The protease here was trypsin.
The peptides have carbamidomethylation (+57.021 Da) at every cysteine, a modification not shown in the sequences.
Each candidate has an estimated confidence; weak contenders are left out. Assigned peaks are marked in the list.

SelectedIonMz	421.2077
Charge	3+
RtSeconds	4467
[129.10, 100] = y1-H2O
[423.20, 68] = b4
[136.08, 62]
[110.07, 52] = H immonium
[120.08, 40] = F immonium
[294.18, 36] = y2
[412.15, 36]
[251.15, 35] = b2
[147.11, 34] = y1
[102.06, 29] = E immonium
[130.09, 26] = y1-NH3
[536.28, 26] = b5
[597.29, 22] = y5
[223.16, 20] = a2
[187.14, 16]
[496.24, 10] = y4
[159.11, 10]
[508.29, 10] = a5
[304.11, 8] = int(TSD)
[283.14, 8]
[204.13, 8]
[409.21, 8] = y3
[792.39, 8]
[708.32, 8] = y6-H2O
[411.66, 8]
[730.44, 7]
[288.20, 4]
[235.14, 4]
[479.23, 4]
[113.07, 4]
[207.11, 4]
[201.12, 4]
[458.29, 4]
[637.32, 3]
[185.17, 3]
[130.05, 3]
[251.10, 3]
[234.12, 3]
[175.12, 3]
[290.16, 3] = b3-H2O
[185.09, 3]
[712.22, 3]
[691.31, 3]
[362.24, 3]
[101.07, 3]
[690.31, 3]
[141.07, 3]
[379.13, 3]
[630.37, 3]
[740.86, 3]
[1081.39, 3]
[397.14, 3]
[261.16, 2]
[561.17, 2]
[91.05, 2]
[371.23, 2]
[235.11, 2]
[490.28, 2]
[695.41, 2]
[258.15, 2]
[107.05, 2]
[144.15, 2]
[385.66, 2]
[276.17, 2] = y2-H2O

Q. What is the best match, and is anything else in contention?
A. HLGDIETSDFK (confidence 99%)